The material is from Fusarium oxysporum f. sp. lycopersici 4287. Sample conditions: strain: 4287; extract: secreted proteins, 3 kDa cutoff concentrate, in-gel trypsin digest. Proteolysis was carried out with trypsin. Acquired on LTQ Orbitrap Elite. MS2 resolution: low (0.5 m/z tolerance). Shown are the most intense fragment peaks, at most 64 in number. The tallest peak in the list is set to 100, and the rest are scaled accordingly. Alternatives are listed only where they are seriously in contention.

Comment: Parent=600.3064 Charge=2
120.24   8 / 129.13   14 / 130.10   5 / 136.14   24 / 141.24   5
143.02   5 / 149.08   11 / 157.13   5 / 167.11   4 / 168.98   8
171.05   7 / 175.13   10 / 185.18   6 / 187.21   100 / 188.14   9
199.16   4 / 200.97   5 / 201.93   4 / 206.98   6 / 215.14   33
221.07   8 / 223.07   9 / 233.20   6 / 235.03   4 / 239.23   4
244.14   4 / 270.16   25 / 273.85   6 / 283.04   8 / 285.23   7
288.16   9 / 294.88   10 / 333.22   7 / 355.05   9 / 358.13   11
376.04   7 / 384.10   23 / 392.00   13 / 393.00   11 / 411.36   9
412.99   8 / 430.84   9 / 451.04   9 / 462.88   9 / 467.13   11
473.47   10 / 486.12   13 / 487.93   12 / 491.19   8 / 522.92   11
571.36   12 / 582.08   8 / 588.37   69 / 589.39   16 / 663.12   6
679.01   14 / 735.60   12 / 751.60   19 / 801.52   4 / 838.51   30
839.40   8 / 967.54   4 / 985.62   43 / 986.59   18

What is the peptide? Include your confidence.
TIFSYPASTGR 0.99

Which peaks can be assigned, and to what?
{"120.24": "imm F", "136.14": "imm Y", "157.13": "y1-H2O", "175.13": "y1", "187.21": "a2", "215.14": "b2", "294.88": "y6++", "333.22": "y3", "491.19": "y5", "571.36": "y6-NH3", "588.37": "y6", "589.39": "y6 isotope", "751.60": "y7", "838.51": "y8", "839.40": "y8 isotope", "967.54": "y9-H2O", "985.62": "y9", "986.59": "y9 isotope"}

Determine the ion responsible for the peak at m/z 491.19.
m/z 491.19 is y5: the last 5 residues (ASTGR), charge 1+.

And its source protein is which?
Peroxidase (FOXG_15430, A0A0J9WU90), residues 146 to 156.

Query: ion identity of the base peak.
The ion observed at m/z 187.21 is a2. It represents the first 2 residues (TI), charge 1+, minus CO.

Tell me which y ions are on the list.
y1, y3, y5, y6, y7, y8 and y9.